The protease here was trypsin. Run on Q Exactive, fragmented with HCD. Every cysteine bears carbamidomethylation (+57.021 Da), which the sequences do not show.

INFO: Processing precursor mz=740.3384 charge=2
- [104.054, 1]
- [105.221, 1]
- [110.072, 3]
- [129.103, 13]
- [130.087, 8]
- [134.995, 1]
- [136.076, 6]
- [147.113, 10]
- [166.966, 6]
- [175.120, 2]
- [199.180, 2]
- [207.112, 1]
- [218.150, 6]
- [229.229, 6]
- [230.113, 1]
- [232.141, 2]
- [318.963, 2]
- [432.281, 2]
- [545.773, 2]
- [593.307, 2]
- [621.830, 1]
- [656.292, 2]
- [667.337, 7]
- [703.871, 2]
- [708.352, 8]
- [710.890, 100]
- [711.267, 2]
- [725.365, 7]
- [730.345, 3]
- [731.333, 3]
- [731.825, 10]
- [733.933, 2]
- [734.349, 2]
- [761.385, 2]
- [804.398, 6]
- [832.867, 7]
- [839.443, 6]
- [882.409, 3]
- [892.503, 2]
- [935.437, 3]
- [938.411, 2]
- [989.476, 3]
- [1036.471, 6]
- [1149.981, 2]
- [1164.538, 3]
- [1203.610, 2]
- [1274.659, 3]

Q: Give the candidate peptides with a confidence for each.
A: WEQTMHSIYER
Confidence: confident
Other candidates: none

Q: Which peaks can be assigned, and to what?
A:
y1 175.120
y5 667.337
y6 804.398
y7 935.437
y8 1036.471
y9 1164.538
precursor-18^2+ 731.333
precursor-17^2+ 731.825
immonium M 104.054
immonium H 110.072
immonium Y 136.076

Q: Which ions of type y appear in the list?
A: y1, y5, y6, y7, y8 and y9.

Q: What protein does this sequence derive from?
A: Malonyl-CoA-acyl carrier protein transacylase, mitochondrial (Mcat, Q8R3F5), residues 324 to 334.